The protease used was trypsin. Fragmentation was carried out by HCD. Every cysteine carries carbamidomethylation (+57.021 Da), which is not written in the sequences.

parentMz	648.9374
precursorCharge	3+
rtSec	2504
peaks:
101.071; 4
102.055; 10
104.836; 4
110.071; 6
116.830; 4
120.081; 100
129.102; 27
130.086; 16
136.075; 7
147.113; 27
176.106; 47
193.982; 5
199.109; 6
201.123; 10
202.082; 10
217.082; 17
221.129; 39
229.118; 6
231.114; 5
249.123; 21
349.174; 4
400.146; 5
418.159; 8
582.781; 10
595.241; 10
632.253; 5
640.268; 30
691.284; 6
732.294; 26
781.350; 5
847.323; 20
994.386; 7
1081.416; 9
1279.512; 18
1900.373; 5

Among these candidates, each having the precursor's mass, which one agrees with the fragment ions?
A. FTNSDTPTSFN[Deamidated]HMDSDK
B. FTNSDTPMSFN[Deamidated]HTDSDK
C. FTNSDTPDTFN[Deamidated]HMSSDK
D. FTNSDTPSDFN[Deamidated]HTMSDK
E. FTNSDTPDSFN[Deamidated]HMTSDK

Option: A; peptide: FTNSDTPTSFN[Deamidated]HMDSDK. Counting the matched b and y ions gives 10 for A, 5 for B, 5 for C, 5 for D and 5 for E.

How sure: confident
What each peak is: 110.071 = imm H | 120.081 = imm F | 129.102 = y1-H2O | 130.086 = y1-NH3 | 147.113 = y1 | 199.109 = int. TP | 202.082 = int. NS | 217.082 = int. DT | 221.129 = a2 | 231.114 = b2-H2O | 249.123 = b2 | 349.174 = y3 | 418.159 = int. TNSD | 595.241 = y5 | 640.268 = y11^2 | 732.294 = y6 | 847.323 = y7 | 994.386 = y8 | 1081.416 = y9 | 1279.512 = y11